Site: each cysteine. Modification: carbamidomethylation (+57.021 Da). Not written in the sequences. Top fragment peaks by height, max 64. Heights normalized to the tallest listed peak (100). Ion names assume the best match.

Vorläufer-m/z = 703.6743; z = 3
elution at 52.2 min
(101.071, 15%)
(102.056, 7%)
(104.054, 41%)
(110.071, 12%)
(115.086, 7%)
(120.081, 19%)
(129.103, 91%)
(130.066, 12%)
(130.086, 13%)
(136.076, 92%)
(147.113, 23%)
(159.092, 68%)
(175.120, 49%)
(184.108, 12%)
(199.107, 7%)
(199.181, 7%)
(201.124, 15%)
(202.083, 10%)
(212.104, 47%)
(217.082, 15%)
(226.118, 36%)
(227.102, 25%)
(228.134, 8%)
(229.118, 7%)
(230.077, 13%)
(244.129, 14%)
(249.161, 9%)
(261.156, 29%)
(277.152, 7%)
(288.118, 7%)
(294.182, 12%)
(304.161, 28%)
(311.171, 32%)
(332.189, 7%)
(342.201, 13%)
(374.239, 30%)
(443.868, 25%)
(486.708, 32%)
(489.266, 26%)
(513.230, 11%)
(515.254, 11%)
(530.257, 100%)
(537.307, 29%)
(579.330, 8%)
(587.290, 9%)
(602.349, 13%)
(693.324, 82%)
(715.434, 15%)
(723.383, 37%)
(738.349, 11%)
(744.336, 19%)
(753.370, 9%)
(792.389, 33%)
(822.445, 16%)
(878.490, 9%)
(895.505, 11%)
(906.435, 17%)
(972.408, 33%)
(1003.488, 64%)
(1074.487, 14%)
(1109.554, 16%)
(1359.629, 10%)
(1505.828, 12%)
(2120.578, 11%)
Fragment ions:
ion	m/z
y1	147.113
y2	261.156
y3	374.239
y4	489.266
y5	602.349
y6	715.434
y7	878.490
b2	230.077
b8	972.408
b8^2	486.708
y1-H2O	129.103
y1-NH3	130.086
y2-NH3	244.129
a2	202.083
int. ILD	342.201
int. TRQE	515.254
imm(Q)	101.071
imm(E)	102.056
imm(M)	104.054
imm(Y)	136.076
Potential peptides:
* NDTRQENNMQYILDLNK (very strong, 99%)
Modifications: none | Theoretical neutral mass: 2107.9957 Da | Intensity explained: 35% | Bonds covered: 9 of 16 | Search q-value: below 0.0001

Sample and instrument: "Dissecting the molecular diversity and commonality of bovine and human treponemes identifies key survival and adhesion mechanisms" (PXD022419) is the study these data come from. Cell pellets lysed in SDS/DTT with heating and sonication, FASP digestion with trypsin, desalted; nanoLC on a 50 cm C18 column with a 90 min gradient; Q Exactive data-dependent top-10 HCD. The proteins underwent trypsin digestion. The data come from Q Exactive.